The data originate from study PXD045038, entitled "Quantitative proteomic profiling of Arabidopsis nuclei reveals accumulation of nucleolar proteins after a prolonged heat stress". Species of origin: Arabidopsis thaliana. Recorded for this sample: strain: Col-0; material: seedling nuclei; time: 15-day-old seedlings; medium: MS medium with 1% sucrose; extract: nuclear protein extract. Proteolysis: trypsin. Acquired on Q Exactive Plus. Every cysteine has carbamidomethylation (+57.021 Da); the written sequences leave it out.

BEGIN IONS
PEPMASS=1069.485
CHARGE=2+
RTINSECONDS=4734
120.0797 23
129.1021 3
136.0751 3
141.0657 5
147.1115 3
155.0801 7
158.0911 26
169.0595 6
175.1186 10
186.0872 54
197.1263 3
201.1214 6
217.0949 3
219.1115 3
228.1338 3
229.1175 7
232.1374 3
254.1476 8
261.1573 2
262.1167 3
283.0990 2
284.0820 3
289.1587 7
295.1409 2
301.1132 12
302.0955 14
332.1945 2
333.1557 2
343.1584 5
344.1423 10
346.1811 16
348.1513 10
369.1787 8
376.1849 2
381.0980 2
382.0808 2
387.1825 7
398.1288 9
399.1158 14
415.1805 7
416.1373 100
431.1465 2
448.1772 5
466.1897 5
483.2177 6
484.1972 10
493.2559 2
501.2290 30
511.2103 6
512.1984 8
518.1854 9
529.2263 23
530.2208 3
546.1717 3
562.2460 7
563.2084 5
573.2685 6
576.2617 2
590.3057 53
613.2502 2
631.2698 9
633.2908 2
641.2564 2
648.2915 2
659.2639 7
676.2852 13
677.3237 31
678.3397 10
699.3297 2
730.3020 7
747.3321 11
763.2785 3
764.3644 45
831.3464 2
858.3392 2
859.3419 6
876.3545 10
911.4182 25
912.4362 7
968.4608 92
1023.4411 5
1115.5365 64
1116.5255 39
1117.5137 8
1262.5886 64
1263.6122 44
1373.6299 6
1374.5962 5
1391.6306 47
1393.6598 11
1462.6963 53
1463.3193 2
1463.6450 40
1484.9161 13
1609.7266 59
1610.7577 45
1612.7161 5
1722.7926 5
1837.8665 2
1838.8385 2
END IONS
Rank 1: NADDIFAEFFGFSSPFGGGR, probability 0.99
Mods: none; Intensity explained: 70%; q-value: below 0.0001; Precursor neutral mass: 2136.955 Da
Peaks accounted for:
120.08 immonium F
158.09 a2
169.06 b2-NH3
175.12 y1
186.09 b2
201.12 int(DI-CO)
219.11 int(FA)
229.12 int(DI)
232.14 y2
261.16 int(IF)
262.12 int(FGG)
283.10 b3-H2O
289.16 y3
295.14 int(FF)
301.11 b3
302.10 int(ADD)
332.19 int(IFA)
344.14 int(DDI)
346.18 y4
348.15 int(FAE)
376.18 int(DIF)
398.13 b4-H2O
399.12 b4-NH3
415.18 int(ADDI)
416.14 b4
493.26 y5
501.23 a5
511.21 b5-H2O
512.20 b5-NH3
529.23 b5
573.27 y6-NH3
590.31 y6
659.26 b6-NH3
676.29 b6
677.32 y7
730.30 b7-NH3
747.33 b7
764.36 y8
859.34 b8-NH3
968.46 y10
1023.44 b9
1115.54 y11
1262.59 y12
1373.63 y13-H2O
1374.60 b12
1391.63 y13
1462.70 y14
1609.73 y15
1837.87 y17